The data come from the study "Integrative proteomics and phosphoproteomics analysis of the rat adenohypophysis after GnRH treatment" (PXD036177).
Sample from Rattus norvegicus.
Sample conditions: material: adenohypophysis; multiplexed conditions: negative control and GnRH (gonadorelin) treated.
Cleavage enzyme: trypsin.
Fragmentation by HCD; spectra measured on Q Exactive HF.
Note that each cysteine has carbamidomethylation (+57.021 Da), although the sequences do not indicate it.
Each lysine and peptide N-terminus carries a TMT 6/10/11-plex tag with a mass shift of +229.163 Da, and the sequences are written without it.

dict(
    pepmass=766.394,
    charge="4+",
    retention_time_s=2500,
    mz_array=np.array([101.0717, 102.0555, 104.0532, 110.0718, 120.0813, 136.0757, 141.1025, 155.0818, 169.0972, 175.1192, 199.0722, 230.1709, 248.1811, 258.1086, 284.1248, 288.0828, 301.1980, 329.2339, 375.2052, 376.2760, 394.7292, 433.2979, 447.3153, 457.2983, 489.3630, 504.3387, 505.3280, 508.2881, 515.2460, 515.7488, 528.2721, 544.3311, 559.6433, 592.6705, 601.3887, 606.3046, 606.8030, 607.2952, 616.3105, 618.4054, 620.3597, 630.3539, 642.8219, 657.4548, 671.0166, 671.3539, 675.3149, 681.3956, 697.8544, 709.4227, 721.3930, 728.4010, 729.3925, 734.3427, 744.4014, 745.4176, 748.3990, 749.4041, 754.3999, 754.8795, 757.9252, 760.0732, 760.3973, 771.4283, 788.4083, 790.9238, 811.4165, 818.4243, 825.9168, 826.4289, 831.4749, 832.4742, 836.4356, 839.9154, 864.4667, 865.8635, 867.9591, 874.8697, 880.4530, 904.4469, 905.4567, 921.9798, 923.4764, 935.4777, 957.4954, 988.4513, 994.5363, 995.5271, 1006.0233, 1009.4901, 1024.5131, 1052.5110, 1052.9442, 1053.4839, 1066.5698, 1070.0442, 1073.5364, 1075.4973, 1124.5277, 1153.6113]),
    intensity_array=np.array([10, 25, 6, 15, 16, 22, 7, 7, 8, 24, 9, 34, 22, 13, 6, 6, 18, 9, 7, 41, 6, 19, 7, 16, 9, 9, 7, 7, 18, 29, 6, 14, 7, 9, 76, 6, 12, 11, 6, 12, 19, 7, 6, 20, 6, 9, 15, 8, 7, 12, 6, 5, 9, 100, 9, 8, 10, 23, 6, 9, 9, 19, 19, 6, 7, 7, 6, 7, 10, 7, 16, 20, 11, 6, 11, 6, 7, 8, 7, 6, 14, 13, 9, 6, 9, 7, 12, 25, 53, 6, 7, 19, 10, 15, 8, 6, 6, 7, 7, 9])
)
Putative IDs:
1. VQYESSEPADFKVDEDGTVYAVR (prob. 0.99)
Modifications: only the fixed ones; Chemical formula: C130[13C]8H210N30[15N]2O46; Calculated mass: 3061.5286 Da; Bonds covered: 15 of 22; Neutral mass: 3061.547 Da; Order not shown by the fragments: V1-Q2, K12-V13, D16-V19, Y20-V22
Ions assigned:
Imm-Q	101.07
Imm-E	102.06
Imm-F	120.08
Imm-Y	136.08
y1	175.12
cleaved tag	230.17
internal PAD	284.12
b2	457.30
y4	508.29
b3	620.36
y16^3	671.02
y16^3 M+1	671.35
y7-NH3	748.40
b4	749.40
y12^2	790.92
b5-H2O	818.42
b5	836.44
y13^2	864.47
y8	880.45
b6-H2O	905.46
y14^2	921.98
b6	923.48
y15^2	957.50
y16^2	1006.02
y9	1009.49
a7	1024.51
b7	1052.51
y10	1124.53